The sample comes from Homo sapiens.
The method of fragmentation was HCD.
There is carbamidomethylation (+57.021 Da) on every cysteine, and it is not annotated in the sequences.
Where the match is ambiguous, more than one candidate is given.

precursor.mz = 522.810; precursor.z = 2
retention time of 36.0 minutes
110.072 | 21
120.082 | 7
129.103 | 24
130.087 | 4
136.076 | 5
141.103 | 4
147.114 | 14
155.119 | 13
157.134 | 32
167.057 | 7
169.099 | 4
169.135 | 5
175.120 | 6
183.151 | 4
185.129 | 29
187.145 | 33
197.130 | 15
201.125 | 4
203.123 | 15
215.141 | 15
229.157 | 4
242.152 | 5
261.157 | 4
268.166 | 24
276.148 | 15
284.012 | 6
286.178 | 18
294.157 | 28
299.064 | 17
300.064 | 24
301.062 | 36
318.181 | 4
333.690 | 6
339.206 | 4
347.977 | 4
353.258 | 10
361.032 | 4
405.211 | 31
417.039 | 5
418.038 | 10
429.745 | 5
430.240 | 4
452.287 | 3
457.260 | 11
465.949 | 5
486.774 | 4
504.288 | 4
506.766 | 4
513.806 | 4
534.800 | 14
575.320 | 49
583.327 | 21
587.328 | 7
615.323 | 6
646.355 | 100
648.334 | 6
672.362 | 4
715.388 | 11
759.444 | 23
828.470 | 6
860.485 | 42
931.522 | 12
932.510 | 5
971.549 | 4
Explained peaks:
m/z 129.103: y1-H2O
m/z 130.087: y1-NH3
m/z 147.114: y1
m/z 157.134: a2
m/z 185.129: b2
m/z 187.145: internal-TI-CO
m/z 197.130: internal-TI-H2O
m/z 201.125: internal-IS
m/z 215.141: internal-TI
m/z 242.152: internal-IAG
m/z 261.157: y2
m/z 268.166: b3-H2O
m/z 286.178: b3
m/z 318.181: y3
m/z 405.211: y4
m/z 452.287: b5-H2O
m/z 457.260: y10-H2O^2+
m/z 513.806: precursor-H2O^2+
m/z 575.320: y6
m/z 646.355: y7
m/z 759.444: y8
m/z 860.485: y9
m/z 931.522: y10
Best candidate: LATIAGISGNK - firm, 99%
Calculated monoisotopic mass: 1043.5975 Da; Taxon: Homo sapiens